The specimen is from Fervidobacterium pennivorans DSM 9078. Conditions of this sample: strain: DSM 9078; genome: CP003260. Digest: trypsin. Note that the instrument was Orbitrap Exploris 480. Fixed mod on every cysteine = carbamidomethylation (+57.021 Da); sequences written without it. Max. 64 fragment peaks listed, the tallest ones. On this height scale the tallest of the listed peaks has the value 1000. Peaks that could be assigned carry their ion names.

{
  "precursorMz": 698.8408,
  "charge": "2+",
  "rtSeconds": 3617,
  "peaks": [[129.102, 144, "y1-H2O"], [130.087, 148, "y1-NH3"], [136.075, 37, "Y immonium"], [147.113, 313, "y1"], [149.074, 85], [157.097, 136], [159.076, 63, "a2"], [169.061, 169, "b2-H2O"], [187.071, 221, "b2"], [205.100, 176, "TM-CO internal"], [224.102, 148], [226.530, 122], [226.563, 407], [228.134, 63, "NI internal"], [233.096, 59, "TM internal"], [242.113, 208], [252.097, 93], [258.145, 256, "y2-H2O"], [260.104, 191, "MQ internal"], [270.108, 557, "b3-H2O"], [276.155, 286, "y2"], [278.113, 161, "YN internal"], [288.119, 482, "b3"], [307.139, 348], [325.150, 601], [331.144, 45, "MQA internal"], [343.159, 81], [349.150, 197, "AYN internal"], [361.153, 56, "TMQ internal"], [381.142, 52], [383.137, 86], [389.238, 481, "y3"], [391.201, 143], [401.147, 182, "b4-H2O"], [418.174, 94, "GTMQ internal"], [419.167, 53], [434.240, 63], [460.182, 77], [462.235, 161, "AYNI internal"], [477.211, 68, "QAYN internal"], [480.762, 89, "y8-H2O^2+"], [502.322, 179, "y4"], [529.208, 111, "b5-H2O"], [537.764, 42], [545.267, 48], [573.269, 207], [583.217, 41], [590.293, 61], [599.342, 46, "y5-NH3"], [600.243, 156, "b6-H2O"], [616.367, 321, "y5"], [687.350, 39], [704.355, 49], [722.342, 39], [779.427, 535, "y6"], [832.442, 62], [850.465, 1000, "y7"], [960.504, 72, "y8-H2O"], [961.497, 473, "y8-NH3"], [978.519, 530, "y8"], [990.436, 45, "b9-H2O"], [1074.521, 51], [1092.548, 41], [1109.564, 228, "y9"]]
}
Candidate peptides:
  EGTMQAYNILEK	99%
Modified residues: none | Calculated monoisotopic mass: 1395.6704 Da | Share of listed intensity explained: 71% | Bonds covered: 10 of 11 | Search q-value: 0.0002